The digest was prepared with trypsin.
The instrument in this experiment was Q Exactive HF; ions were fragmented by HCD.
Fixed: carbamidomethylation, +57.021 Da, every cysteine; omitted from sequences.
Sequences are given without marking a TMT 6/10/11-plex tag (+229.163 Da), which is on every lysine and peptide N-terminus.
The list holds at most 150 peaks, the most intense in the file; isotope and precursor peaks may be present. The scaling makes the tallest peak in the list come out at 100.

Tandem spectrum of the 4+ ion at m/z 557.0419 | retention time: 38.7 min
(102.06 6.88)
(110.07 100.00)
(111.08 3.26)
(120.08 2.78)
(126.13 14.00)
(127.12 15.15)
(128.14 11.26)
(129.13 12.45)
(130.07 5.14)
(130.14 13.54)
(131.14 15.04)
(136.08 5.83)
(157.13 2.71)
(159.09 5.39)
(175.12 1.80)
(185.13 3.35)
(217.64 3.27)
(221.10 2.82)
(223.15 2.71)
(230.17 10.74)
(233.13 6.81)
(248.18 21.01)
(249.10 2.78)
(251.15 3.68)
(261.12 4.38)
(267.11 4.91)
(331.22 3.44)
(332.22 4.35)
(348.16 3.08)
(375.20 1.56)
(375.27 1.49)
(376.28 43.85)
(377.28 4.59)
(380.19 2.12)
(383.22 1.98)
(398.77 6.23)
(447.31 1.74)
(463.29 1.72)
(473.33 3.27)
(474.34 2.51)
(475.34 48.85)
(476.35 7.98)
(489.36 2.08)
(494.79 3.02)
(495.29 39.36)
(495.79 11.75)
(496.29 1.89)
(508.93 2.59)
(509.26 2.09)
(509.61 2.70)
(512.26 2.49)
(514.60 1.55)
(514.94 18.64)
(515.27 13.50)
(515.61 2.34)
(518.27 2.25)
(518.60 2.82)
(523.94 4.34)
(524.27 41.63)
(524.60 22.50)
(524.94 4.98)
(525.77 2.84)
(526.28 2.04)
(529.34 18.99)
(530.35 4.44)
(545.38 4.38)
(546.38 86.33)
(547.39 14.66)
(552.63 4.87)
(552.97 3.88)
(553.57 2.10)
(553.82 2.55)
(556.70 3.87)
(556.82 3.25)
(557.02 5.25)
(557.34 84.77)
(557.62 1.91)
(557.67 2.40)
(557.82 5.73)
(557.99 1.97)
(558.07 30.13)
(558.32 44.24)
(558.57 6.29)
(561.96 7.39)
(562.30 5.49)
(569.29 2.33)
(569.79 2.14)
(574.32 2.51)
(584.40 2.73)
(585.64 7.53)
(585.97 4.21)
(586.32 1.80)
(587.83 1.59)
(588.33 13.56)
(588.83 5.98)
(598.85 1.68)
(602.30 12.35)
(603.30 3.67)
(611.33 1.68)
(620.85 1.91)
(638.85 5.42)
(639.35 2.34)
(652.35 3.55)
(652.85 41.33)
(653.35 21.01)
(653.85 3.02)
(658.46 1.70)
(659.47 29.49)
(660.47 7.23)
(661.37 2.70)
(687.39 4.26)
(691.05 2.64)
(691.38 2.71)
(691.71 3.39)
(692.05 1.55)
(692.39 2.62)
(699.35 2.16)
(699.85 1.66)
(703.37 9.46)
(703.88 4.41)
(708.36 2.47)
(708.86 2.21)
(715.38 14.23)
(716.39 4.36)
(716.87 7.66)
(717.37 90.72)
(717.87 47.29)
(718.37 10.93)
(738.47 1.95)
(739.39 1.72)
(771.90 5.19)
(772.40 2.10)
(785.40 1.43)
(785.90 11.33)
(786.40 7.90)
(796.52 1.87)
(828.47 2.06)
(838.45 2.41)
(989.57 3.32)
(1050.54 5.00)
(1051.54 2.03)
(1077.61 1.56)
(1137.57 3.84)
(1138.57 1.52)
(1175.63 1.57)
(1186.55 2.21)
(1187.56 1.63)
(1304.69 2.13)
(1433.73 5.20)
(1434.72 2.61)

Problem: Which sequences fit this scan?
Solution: EENLIPYSPDVQVHAER, probability 0.99

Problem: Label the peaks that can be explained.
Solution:
102.06	imm. E
110.07	imm. H
111.08	imm. H isotope
126.13	reporter ion
127.12	reporter ion
128.14	reporter ion
129.13	reporter ion
130.14	reporter ion
131.14	reporter ion
136.08	imm. Y
175.12	y1
230.17	cleaved tag
331.22	a1
375.20	y3
512.26	y4
525.77	y9++
569.29	y10++
569.79	y10++ isotope
602.30	b3
603.30	b3 isotope
611.33	y5
687.39	a4
699.35	y12++
699.85	y12++ isotope
715.38	b4
716.39	b4 isotope
739.39	y6
828.47	b5
838.45	y7
1050.54	y9
1051.54	y9 isotope
1137.57	y10
1138.57	y10 isotope
1175.63	b8

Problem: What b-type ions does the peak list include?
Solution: b3, b4, b5 and b8.

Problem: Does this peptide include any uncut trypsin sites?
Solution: No, none.

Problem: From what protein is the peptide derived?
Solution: ER membrane protein complex subunit 1 (Emc1, A0A8I5ZYA8), residues 895 to 911.